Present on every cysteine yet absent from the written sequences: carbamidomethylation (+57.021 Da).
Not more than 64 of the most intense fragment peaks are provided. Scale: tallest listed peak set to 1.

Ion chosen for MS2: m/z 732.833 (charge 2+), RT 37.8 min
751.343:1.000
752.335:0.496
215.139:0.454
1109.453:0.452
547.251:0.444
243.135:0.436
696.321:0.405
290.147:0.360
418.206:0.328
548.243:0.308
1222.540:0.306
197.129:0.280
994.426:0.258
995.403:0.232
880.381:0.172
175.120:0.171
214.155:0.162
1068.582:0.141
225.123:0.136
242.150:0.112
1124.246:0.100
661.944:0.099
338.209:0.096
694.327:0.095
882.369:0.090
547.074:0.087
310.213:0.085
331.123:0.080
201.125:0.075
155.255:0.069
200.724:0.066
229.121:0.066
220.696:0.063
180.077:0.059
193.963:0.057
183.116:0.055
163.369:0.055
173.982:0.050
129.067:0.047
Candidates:
* Q[Deamidated]LLDNEGFEQDR [very strong]
PTMs: deamidation on Q1
Chemical formula: C61H93N17O25
Monoisotopic mass: 1463.6529 Da
Share of listed intensity explained: 64%
Bonds covered: 9 of 11
Protein match: TBC1 domain family member 9 (TBC1D9, Q6ZT07)
Position in protein: 255-266
Residues whose order the peaks leave open: Q1-L2, G7-F8
Peaks accounted for:
751.343:1.000 = y6
752.335:0.496 = unassigned
215.139:0.454 = a2
1109.453:0.452 = y9
547.251:0.444 = y4
243.135:0.436 = b2
696.321:0.405 = b6-H2O
290.147:0.360 = y2
418.206:0.328 = y3
548.243:0.308 = unassigned
1222.540:0.306 = y10
197.129:0.280 = unassigned
994.426:0.258 = y8
995.403:0.232 = unassigned
880.381:0.172 = y7
175.120:0.171 = y1
214.155:0.162 = unassigned
1068.582:0.141 = unassigned
225.123:0.136 = b2-H2O
242.150:0.112 = unassigned
1124.246:0.100 = unassigned
661.944:0.099 = unassigned
338.209:0.096 = b3-H2O
694.327:0.095 = unassigned
882.369:0.090 = unassigned
547.074:0.087 = unassigned
310.213:0.085 = unassigned
331.123:0.080 = unassigned
201.125:0.075 = int(LD-CO)
155.255:0.069 = unassigned
200.724:0.066 = unassigned
229.121:0.066 = int(LD)
220.696:0.063 = unassigned
180.077:0.059 = unassigned
193.963:0.057 = unassigned
183.116:0.055 = unassigned
163.369:0.055 = unassigned
173.982:0.050 = unassigned
129.067:0.047 = unassigned

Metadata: Biological source: Homo sapiens. Digestion enzyme: trypsin. Frag. method: HCD.